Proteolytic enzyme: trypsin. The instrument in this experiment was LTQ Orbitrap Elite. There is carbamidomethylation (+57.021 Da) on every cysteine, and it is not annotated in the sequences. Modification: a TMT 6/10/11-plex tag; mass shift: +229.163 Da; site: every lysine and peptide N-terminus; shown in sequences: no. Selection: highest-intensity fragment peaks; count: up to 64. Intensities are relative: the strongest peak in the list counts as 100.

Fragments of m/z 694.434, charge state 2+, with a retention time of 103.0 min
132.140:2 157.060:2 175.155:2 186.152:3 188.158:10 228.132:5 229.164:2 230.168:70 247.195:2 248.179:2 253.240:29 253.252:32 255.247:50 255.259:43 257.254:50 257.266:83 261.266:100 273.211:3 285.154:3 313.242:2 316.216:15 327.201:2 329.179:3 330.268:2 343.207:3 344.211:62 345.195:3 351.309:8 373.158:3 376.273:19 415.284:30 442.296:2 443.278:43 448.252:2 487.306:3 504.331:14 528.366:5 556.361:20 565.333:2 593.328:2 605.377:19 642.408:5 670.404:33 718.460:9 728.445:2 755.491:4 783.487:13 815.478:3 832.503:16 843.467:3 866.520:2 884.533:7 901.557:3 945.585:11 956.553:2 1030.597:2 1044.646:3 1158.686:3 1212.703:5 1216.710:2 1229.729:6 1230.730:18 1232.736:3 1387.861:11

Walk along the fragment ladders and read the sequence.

Precursor at m/z 694.434 and 2+, hence neutral mass 1386.853 Da.

Here is the y series, read from the C-terminus and starting from water plus a proton (19.018):
y1 376.273: +357.255 = K(+229.16)
y2 504.331: +128.058 = Q
y3 605.377: +101.046 = T
y4 718.460: +113.083 = L/I
y5 832.503: +114.043 = N
y6 945.585: +113.082 = L/I
y7 1044.646: +99.061 = V
MH+ minus the last y ion: 343.21 = N with the terminal +229.16

b series from the N-terminal end, starting value H+ (1.007):
b1 344.211: +343.204 = N with the terminal +229.16
b2 443.278: +99.067 = V
b3 556.361: +113.083 = L/I
b4 670.404: +114.043 = N
b5 783.487: +113.083 = L/I
b6 884.533: +101.046 = T
The last b ion falls 485.32 short of MH+ minus water, which corresponds to a mass that would fit K(+229.16) + Q

Assigned peptide NVINLTQK, theoretical mass 1386.860 Da. The mass differences alone cannot distinguish L from I.

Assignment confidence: 0.99
Interpreted peaks: 230.168 (cleaved tag), 316.216 (a1), 327.201 (int VIN), 329.179 (int NLT), 344.211 (b1), 376.273 (y1), 415.284 (a2), 443.278 (b2), 487.306 (y2-NH3), 504.331 (y2), 528.366 (a3), 556.361 (b3), 605.377 (y3), 642.408 (a4), 670.404 (b4), 718.460 (y4), 755.491 (a5), 783.487 (b5), 815.478 (y5-NH3), 832.503 (y5), 866.520 (b6-H2O), 884.533 (b6), 945.585 (y6), 1044.646 (y7), 1387.861 (precursor)